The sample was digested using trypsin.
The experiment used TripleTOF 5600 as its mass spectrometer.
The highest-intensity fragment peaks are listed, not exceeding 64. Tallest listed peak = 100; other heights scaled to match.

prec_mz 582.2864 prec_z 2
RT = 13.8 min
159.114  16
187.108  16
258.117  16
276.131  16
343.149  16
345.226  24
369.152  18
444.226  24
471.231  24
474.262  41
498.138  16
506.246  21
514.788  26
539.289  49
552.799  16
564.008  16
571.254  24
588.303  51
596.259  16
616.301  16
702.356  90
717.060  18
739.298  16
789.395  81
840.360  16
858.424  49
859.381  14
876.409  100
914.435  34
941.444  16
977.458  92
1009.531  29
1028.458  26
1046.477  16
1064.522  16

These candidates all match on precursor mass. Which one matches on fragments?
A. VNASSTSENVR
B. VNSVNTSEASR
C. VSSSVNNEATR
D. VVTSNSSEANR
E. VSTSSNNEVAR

E fits best.

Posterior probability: 99%
Interpreted peaks: 159.114 a_2, 187.108 b_2, 345.226 y_3, 474.262 y_4, 588.303 y_5, 702.356 y_6, 789.395 y_7, 859.381 y_8-NH3, 876.409 y_8, 977.458 y_9, 1046.477 y_10-H2O